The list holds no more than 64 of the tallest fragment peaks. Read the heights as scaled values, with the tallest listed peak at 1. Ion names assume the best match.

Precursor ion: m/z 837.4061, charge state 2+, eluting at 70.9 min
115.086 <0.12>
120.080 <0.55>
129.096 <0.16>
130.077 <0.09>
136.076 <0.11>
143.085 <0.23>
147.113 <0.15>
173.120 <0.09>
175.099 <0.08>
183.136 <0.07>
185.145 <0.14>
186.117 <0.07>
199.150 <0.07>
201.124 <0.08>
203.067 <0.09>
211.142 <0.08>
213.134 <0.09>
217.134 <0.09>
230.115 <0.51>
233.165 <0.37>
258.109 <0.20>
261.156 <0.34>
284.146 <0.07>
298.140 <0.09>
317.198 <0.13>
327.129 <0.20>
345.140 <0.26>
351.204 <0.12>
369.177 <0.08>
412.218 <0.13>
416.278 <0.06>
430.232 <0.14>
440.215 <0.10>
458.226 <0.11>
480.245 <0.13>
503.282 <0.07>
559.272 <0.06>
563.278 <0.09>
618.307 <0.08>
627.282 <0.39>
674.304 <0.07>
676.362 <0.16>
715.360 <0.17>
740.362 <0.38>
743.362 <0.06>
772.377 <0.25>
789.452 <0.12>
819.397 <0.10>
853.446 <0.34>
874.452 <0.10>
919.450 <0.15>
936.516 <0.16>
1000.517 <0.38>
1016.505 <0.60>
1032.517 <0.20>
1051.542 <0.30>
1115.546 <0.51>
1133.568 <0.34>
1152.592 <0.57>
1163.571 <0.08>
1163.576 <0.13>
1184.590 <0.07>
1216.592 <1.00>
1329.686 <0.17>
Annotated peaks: 1216.592 -> y_10, 1152.592 -> y_10-CH4SO, 120.080 -> imm(F), 230.115 -> a_3, 1115.546 -> y_9, 627.282 -> y_5, 740.362 -> y_6, 1000.517 -> y_8, 853.446 -> y_7, 1051.542 -> y_9-CH4SO, 345.140 -> b_4, 258.109 -> b_3, 327.129 -> b_4-H2O, 1329.686 -> y_11, 936.516 -> y_8-CH4SO, 147.113 -> y_1, 430.232 -> a_5, 480.245 -> y_4, 789.452 -> y_7-CH4SO, 115.086 -> a_2, 351.204 -> y_3, 458.226 -> b_5, 440.215 -> b_5-H2O, 563.278 -> y_5-CH4SO, 203.067 -> int DS, 201.124 -> int SL, 674.304 -> b_7, 559.272 -> b_6
ID: AADSLTDFLIM(+15.99)EGFK, probability 0.99
Modified residues: oxidation on M11; Calculated monoisotopic mass: 1672.8018 Da; Bonds covered: 11 of 14; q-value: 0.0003; Order not fixed by the main ion series: A1-D3, G13-F14

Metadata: Proteins were proteolysed with trypsin.